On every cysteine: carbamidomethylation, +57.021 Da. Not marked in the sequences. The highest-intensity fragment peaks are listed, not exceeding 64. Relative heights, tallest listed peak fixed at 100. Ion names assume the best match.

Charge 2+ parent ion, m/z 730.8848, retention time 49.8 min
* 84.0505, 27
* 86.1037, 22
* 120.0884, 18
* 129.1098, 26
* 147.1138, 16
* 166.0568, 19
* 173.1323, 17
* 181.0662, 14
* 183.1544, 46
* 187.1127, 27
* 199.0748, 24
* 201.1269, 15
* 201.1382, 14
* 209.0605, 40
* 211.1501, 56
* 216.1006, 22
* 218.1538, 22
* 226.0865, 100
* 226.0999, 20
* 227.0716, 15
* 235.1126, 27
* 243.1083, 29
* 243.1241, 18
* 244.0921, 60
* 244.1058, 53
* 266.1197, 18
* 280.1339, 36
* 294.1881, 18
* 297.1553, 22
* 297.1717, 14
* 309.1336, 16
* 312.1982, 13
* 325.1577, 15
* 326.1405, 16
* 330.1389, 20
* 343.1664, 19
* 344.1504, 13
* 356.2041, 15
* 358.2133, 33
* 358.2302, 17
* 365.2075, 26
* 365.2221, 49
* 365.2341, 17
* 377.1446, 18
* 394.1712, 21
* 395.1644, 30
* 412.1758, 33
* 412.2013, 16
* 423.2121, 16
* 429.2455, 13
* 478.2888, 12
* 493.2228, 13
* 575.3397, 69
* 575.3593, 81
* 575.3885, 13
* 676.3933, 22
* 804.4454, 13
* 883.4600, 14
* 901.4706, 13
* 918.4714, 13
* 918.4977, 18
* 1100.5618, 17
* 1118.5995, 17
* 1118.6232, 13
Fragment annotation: 147.11 is y1 | 201.13 is y2-NH3 | 216.10 is a2 | 218.15 is y2 | 226.09 is b2-H2O | 227.07 is b2-NH3 | 244.09 is b2 | 312.20 is internal-TPI | 325.16 is b3-H2O | 326.14 is b3-NH3 | 343.17 is b3 | 358.21 is internal-PIF | 365.22 is y3 | 412.18 is b4-H2O | 429.25 is internal-PIFA | 478.29 is y4 | 575.36 is y5 | 676.39 is y6 | 804.45 is y7 | 901.47 is y8-NH3 | 918.50 is y8 | 1118.62 is y10
Matches:
- ENVSLNQTPIFAK, very strong
Molecular formula: C65H105N17O21
Error: -8.2 ppm
Cleavages seen: 10 of 12
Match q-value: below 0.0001

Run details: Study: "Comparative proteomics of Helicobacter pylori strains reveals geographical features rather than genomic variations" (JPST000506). Recorded for this sample: organism: Helicobacter pylori. Cleaved with trypsin.